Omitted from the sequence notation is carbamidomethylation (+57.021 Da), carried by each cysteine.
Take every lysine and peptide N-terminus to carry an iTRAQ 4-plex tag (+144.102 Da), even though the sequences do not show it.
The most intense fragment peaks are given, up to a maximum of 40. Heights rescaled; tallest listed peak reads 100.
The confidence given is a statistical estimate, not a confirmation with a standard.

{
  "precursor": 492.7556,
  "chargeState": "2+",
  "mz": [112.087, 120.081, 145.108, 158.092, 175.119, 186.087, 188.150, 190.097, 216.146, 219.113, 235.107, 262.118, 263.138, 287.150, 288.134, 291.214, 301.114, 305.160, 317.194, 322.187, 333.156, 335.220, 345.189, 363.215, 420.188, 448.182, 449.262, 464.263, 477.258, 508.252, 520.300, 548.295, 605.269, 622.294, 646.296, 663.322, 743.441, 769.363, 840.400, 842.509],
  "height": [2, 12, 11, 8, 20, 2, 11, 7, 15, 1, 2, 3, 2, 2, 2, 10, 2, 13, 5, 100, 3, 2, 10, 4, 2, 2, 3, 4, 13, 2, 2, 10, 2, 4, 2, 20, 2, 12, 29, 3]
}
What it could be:
#1 AFNADFR | very strong, 99%
Modified residues: only the fixed ones | Chemical formula: C42[13C]3H65N12[15N]O12 | Explained intensity: 78% | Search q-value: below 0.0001 | Residues whose order the peaks leave open: none
Identified fragments: 112.087: immonium R-NH3, 120.081: immonium F, 145.108: whole tag, 158.092: y1-NH3, 175.119: y1, 186.087: internal NA, 188.150: a1, 216.146: b1, 262.118: internal FN, 301.114: internal NAD, 305.160: y2-NH3, 322.187: y2, 333.156: internal FNA, 335.220: a2, 363.215: b2, 420.188: y3-NH3, 448.182: internal FNAD, 449.262: a3, 477.258: b3, 508.252: y4, 520.300: a4, 548.295: b4, 605.269: y5-NH3, 622.294: y5, 646.296: b5-NH3, 663.322: b5, 769.363: y6

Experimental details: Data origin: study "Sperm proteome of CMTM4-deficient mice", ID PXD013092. This sample is of Mus musculus origin. Experimental condition: material: sperm; itraq mix: Cmtm4 knockout and wild type. Proteolysis was carried out with trypsin. Recorded on Q Exactive.